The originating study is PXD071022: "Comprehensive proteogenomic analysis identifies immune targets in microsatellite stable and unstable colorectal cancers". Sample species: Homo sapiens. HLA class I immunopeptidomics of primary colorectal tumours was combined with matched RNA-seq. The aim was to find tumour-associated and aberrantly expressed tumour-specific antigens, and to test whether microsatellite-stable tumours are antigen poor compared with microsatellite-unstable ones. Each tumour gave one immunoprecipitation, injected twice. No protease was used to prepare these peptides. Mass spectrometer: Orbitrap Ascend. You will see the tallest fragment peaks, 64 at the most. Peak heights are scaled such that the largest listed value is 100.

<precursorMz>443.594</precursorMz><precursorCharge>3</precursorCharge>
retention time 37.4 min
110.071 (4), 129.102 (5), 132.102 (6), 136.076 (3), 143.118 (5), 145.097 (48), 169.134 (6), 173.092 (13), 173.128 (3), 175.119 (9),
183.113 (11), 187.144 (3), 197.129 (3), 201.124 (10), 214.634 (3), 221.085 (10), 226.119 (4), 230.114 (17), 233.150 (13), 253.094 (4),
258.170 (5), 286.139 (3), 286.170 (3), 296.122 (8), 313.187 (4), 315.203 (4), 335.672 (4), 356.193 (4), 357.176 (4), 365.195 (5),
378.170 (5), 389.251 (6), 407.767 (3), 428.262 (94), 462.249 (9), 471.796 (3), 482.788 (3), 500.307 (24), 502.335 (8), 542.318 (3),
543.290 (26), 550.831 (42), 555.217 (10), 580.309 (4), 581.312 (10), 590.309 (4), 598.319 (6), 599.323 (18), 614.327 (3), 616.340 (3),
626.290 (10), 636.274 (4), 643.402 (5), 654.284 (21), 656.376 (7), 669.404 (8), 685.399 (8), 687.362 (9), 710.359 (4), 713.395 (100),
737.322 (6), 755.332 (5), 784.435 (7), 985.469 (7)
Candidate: EVTGQRGVIITR
Probability: 99%
Mods: none | Cleavages seen: 7 of 11 | Protein match: Probable maltase-glucoamylase 2 (MGAM2, Q2M2H8) | Residues: 1453-1464 | Neutral mass: 1327.760 Da | Residues whose order the peaks leave open: E1-V2, R6-V8, I10-T11
Matched peaks: y1 (175.119), y3 (389.251), y4 (502.335), y7(2+) (407.767), y8(2+) (471.796), y9(2+) (500.307), y10(2+) (550.831), y10-17(2+) (542.318), b7-18 (710.359), b9-17(2+) (462.249), a2 (201.124)
Another precursor seems to contribute: TAGLDPVGR/2 at m/z 443.24, with b2 (173.092), b3 (230.114), y4 (428.262), y5 (543.290), y6 (656.376), y7 (713.395), y8 (784.435)